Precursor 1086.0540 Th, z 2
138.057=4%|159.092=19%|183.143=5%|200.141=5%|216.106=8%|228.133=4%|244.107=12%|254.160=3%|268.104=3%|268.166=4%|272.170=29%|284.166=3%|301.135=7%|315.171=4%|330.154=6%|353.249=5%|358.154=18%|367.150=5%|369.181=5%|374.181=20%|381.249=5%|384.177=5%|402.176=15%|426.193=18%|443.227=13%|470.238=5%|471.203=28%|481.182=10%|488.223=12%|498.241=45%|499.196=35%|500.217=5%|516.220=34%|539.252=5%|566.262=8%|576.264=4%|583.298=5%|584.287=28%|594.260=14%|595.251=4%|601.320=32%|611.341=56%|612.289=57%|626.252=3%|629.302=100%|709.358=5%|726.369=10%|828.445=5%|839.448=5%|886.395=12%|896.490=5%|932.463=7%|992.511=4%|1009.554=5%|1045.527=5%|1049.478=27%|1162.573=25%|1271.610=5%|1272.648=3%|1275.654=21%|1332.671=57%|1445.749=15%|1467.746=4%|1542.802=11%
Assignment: SAGWNIPIGLLYC[+57.0215]DLPEPR (prob. 99%)
Modified residues: carbamidomethylation on C13 | Cleavages seen: 12 of 18 | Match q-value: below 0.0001 | Neutral mass: 2170.093 Da | Stretches of unproven order: S1-W4, L15-E17, P18-R19
What each peak is: 159.09 imm W, 200.14 int NI-CO, 228.13 int NI, 244.11 int GW, 268.17 int PIG, 272.17 y2, 358.15 int GWN, 374.18 a4, 381.25 int IPIG, 402.18 b4, 499.20 b5-NH3, 516.22 b5, 611.34 y5, 612.29 b6-NH3, 629.30 b6, 709.36 y6-NH3, 726.37 b7, 828.45 y14++, 839.45 b8, 886.40 y7, 992.51 b10-NH3, 1009.55 b10, 1049.48 y8, 1162.57 y9, 1275.65 y10, 1332.67 y11, 1445.75 b13, 1542.80 y13

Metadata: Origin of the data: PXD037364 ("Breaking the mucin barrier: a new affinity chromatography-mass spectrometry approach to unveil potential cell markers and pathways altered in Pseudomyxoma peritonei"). Species in the dataset: Homo sapiens and Trypanosoma cruzi cruzi. Peptides were generated by digestion with trypsin. The mass spectrometer used for acquisition was TripleTOF 6600.